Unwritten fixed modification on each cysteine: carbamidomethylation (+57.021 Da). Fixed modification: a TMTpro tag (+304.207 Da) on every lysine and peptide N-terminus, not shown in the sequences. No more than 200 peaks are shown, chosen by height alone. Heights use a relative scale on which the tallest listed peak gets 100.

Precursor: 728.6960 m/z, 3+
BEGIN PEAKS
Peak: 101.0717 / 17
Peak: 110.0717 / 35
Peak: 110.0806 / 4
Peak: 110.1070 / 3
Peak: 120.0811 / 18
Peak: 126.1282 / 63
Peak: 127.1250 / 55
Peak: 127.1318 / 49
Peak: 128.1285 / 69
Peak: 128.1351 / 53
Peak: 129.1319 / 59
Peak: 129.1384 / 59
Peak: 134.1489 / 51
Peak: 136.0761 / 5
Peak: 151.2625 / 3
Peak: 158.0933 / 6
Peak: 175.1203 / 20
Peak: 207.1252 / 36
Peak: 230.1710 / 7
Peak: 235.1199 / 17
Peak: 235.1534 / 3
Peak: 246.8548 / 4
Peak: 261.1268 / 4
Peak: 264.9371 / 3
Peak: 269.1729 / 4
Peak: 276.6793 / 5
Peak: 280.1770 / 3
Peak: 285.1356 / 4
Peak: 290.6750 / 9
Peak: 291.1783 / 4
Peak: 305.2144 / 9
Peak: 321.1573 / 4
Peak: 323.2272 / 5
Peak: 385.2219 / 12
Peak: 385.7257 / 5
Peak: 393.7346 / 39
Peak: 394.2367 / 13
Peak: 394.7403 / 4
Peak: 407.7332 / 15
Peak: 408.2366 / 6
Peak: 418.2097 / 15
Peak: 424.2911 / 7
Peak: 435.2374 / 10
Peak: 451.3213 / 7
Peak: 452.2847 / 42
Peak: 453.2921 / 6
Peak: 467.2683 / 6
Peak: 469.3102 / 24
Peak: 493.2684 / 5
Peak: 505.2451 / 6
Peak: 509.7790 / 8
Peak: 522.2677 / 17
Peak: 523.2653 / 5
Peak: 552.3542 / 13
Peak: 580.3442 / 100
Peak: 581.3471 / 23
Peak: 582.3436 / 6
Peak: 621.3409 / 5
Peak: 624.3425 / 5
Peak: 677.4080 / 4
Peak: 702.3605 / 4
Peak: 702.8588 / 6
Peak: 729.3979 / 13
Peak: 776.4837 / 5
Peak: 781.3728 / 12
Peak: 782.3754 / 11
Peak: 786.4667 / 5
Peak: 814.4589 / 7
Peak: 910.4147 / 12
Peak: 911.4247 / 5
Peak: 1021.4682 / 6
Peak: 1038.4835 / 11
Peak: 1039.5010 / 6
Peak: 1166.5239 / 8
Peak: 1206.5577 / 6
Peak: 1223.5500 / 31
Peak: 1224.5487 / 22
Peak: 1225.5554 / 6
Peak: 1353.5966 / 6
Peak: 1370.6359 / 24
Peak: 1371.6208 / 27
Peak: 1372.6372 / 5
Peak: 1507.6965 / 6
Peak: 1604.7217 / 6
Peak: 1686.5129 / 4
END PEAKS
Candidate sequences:
1. FQPHFGQQECVSPYR (99%)
Theoretical neutral mass: 2183.0543 Da; Mass error: +5.4 ppm; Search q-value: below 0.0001; Protein's organism: Mus musculus
Fragment ions: y1 at 175.1203; y3 at 435.2374; y4 at 522.2677; y5 at 621.3409; y6 at 781.3728; y7 at 910.4147; y8 at 1038.4835; y9 at 1166.5239; y10 at 1223.5500; y11 at 1370.6359; y12 at 1507.6965; y13 at 1604.7217; b1 at 452.2847; b2 at 580.3442; b3 at 677.4080; b4 at 814.4589; b4^2 at 407.7332; b6^2 at 509.7790; b9^2 at 702.3605; y1-NH3 at 158.0933; y2-NH3 at 321.1573; y3-NH3 at 418.2097; y4-NH3 at 505.2451; y11-NH3 at 1353.5966; a1 at 424.2911; a2 at 552.3542; a4 at 786.4667; PH-CO internal at 207.1252; PH internal at 235.1199; PY internal at 261.1268; HF internal at 285.1356; imm(Q) at 101.0717; imm(H) at 110.0717; imm(F) at 120.0811; imm(Y) at 136.0761; cleaved tag at 305.2144; reporter ion at 126.1282; reporter ion at 127.1250; reporter ion at 127.1318; reporter ion at 128.1285; reporter ion at 128.1351; reporter ion at 129.1319; reporter ion at 129.1384; reporter ion at 134.1489; b4^2 13C at 408.2366; b1 13C at 453.2921; b2 13C at 581.3471; b9^2 13C at 702.8588; y6 13C at 782.3754; y7 13C at 911.4247; y10 13C at 1224.5487; y10 13C2 at 1225.5554

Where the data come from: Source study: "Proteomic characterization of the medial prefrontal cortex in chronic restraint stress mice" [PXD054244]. Origin (species): Mus musculus. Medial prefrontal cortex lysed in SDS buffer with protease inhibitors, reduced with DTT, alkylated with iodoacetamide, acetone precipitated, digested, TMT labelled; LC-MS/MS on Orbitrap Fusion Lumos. Sample details: material: medial prefrontal cortex. Digestion was done with trypsin. The instrument used was Orbitrap Fusion Lumos.